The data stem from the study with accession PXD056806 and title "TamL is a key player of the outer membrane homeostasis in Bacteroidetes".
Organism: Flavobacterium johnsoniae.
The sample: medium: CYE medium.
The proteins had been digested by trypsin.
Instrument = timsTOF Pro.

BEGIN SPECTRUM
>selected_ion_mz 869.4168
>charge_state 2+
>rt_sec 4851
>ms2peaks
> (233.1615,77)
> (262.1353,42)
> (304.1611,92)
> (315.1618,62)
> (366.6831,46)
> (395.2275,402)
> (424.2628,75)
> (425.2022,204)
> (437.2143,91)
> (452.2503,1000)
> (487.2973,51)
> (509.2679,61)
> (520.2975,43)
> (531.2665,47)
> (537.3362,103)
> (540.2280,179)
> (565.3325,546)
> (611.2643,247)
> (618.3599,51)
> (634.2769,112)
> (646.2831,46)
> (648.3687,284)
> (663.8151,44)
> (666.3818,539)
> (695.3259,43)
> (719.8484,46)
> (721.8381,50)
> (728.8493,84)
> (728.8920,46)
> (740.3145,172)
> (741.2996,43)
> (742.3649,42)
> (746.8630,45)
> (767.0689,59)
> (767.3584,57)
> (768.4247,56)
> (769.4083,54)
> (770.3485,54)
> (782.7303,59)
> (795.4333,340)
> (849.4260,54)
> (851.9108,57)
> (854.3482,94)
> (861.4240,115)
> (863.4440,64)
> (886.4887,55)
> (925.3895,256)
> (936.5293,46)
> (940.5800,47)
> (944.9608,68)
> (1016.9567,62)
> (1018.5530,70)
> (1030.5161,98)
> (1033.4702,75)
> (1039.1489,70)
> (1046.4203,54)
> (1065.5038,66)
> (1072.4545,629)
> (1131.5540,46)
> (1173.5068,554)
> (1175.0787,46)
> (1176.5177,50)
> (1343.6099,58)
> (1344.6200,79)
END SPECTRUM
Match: (pyro)-QGLLGLTFANEADYDK (confidence 0.99)
Elemental formula: C78H116N18O27
Calculated mass: 1736.8257 Da
Mass error: -3.8 ppm
Precursor neutral mass: 1736.819 Da
Order not shown by the fragments: Q1-L3, D15-K16
Fragment ions: 262.14: y2, 395.23: b4, 425.20: y3, 452.25: b5, 537.34: a6, 540.23: y4, 565.33: b6, 611.26: y5, 648.37: b7-H2O, 666.38: b7, 719.85: y13-H2O 2+, 728.85: y13 2+, 740.31: y6, 795.43: b8-H2O, 854.35: y7, 925.39: y8, 1072.45: y9, 1173.51: y10, 1343.61: y12, 1344.62: y12 isotope